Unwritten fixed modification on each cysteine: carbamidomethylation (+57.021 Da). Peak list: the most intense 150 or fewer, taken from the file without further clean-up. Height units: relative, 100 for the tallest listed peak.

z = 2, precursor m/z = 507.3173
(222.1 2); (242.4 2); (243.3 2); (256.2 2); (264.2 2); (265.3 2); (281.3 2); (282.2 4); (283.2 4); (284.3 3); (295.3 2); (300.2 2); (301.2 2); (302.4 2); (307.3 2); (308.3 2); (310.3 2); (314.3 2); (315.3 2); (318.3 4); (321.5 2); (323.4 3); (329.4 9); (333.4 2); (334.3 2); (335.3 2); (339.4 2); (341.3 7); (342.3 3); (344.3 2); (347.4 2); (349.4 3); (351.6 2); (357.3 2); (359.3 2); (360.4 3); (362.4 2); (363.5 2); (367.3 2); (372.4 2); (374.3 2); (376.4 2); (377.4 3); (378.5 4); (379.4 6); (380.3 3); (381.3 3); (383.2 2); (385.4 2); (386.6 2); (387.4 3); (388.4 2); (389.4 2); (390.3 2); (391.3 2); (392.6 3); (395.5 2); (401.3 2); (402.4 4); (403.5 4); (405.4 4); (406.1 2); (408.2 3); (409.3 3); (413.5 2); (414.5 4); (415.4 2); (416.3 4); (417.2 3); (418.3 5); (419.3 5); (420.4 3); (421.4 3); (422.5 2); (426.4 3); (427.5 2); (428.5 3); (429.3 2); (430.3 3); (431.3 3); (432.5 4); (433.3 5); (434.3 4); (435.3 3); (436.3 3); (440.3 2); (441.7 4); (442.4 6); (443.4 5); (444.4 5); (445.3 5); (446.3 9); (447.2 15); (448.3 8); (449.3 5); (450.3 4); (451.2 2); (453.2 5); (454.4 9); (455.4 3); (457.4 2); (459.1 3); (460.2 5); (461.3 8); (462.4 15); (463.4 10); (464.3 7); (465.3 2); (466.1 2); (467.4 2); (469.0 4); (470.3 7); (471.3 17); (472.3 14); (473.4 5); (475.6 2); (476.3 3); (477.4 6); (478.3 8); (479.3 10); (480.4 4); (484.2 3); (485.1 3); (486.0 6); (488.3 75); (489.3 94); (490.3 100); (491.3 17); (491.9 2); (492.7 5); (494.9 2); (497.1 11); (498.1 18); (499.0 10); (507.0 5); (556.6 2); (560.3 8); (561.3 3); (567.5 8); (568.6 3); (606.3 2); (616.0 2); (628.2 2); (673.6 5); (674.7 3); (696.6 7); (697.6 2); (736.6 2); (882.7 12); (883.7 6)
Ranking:
* KLVILEGEL [high]
Formula: C47H84N10O14; Theoretical neutral mass: 1012.6168 Da; Mass error: +3.2 ppm; Explained intensity: 10%; Backbone bonds with an ion: 5 of 8; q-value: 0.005; Observed mass: 1012.620 Da; Order taken from the database: K1-V3, G7-E8
Identified fragments:
- y4+, 447.2
- b8+, 882.7
- b4+, 454.4
- b5+, 567.5
- y5+, 560.3
- b3+, 341.3
- b6+, 696.6
- b8+ iso1, 883.7
- b5+ iso1, 568.6
- y5+ iso1, 561.3
- b4+ iso1, 455.4
- b6+ iso1, 697.6

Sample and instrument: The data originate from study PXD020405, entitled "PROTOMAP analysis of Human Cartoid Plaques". Organism of origin: Homo sapiens. Sample conditions: material: carotid atherosclerotic plaque tissue; clinical group: carotid atherosclerosis; method: SDS-PAGE in-gel tryptic digest, label-free LC-MS/MS; fraction: gel band 14. Digest: trypsin. The fragmentation method was CID. Fragment masses are of low resolution, good to about 0.5 m/z.